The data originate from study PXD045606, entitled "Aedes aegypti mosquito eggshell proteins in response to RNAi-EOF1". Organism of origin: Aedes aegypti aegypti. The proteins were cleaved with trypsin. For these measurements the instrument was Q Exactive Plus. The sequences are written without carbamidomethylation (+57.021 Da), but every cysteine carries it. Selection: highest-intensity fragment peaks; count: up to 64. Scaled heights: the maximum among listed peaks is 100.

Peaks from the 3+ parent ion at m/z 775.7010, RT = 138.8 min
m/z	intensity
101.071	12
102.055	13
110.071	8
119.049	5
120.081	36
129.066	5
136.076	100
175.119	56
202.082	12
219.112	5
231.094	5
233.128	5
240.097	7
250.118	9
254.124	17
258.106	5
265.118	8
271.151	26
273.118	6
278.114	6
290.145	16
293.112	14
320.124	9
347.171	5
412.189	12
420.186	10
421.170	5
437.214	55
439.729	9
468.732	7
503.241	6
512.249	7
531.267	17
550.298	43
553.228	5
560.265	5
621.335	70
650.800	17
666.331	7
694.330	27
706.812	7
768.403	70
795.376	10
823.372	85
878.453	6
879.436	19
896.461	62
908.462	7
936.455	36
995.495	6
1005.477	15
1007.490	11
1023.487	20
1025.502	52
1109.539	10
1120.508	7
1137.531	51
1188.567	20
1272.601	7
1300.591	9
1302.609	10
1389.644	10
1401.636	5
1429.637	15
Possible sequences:
1. NRPYYELSNYEQFAIFDR, confident
Mods: none; Molecular formula: C107H149N27O32; Monoisotopic mass: 2324.0862 Da; Bond coverage: 15 of 17; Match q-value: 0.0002; Species: Aedes aegypti; Precursor neutral mass: 2324.081 Da
Interpreted peaks: y1 +R = 175.119 | y2 +D = 290.145 | y3 +F = 437.214 | y3++ = 219.112 | y4 +I = 550.298 | y5 +A = 621.335 | y6 +F = 768.403 | y7 +Q = 896.461 | y8 +E = 1025.502 | y9 +Y = 1188.567 | y10 +N = 1302.609 | y11 +S = 1389.644 | b2 +NR = 271.151 | b4 +PY = 531.267 | b5 +Y = 694.330 | b6 +E = 823.372 | b6++ = 412.189 | b7 +L = 936.455 | b7++ = 468.732 | b8 +S = 1023.487 | b8++ = 512.249 | b9 +N = 1137.531 | b10 +Y = 1300.591 | b10++ = 650.800 | b11 +E = 1429.637 | y2-NH3 = 273.118 | y3-NH3 = 420.186 | y7-H2O = 878.453 | y7-NH3 = 879.436 | y7-H2O++ = 439.729 | y8-H2O = 1007.490 | b2-NH3 = 254.124 | b8-H2O = 1005.477 | b8-H2O++ = 503.241 | b9-NH3 = 1120.508 | b9-H2O++ = 560.265 | b11-NH3++ = 706.812 | a5 = 666.331 | a6 = 795.376 | a7 = 908.462 | a8 = 995.495 | a9 = 1109.539 | a10 = 1272.601 | a11 = 1401.636 | internal SN = 202.082 | internal EQ-H2O = 240.097 | internal NY-CO = 250.118 | internal EQ = 258.106 | internal YE-CO = 265.118 | internal NY = 278.114 | internal YE = 293.112 | internal QFA = 347.171 | internal YEQ = 421.170 | internal PYYE = 553.228 | immonium Q = 101.071 | immonium E = 102.055 | immonium F = 120.081 | immonium Y = 136.076